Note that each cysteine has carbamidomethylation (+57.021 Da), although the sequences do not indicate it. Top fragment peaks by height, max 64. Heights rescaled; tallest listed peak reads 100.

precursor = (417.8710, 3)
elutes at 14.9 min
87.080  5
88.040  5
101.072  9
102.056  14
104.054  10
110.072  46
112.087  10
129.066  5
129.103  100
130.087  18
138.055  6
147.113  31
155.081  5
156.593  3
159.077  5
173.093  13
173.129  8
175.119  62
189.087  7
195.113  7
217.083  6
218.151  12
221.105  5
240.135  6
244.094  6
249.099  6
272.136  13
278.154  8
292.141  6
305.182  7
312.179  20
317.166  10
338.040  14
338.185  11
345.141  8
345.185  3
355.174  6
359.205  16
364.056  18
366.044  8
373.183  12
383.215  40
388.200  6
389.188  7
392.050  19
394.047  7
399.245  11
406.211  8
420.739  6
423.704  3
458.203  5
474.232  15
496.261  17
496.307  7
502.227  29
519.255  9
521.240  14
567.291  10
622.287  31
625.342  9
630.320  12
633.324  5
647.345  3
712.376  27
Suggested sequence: RDTEKTDQMK [0.99]
Error: -1.1 ppm | Explained intensity: 43% | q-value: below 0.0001
Fragment assignments: imm D at 88.040; imm Q at 101.072; imm E at 102.056; imm M at 104.054; imm R-17 at 112.087; y(1)-18 at 129.103; y(1)-17 at 130.087; y(1) at 147.113; b(2) at 272.136; y(2) at 278.154; int(TDQ) at 345.141; a(3) at 345.185; b(3)-18 at 355.174; b(3) at 373.183; y(3)-18 at 388.200; y(3)-17 at 389.188; y(3) at 406.211; b(7)(2+) at 423.704; a(4) at 474.232; b(4) at 502.227; y(4) at 521.240; y(5) at 622.287; b(5) at 630.320

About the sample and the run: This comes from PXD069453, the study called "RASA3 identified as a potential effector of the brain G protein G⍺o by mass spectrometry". Organism of origin: Mus musculus. Sample details: material: whole brain lysate immunoprecipitate; treatment: anti-Gαo IP, GTPγS; dose: 100 µM nucleotide; extract: gel plug in-gel tryptic digest. Cleaved with trypsin. These spectra were measured on Q Exactive Plus.